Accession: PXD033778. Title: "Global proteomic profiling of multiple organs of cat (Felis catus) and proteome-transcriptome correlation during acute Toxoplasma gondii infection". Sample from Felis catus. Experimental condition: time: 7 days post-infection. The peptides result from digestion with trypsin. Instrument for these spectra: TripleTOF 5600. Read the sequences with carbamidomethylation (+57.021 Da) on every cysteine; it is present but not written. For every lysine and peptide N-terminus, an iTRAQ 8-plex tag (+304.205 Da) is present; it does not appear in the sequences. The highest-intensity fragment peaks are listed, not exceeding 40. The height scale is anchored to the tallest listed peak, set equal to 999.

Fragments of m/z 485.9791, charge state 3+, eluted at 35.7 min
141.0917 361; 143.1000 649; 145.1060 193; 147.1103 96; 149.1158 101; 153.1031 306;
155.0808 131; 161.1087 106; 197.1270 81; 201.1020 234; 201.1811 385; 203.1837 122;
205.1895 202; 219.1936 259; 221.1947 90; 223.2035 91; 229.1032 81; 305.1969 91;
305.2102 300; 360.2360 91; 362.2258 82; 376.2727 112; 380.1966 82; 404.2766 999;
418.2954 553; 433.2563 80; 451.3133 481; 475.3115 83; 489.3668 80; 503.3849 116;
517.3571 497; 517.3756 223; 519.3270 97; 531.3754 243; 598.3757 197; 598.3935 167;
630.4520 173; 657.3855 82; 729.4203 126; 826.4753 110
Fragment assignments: tag ion at 305.2102, b1 at 404.2766, y1 at 451.3133, a2 at 489.3668, b2 at 517.3571, y2 at 598.3935, b3 at 630.4520, y3 at 729.4203, y4 at 826.4753
Best candidate: VILPMFK 99%
Mods: only the fixed ones
Chemical formula: C56[13C]14H118N14[15N]2O14S
Theoretical neutral mass: 1454.9145 Da
Share of listed intensity explained: 34%
Backbone bonds with an ion: 6 of 6
Species: Felis catus
Neutral mass: 1454.915 Da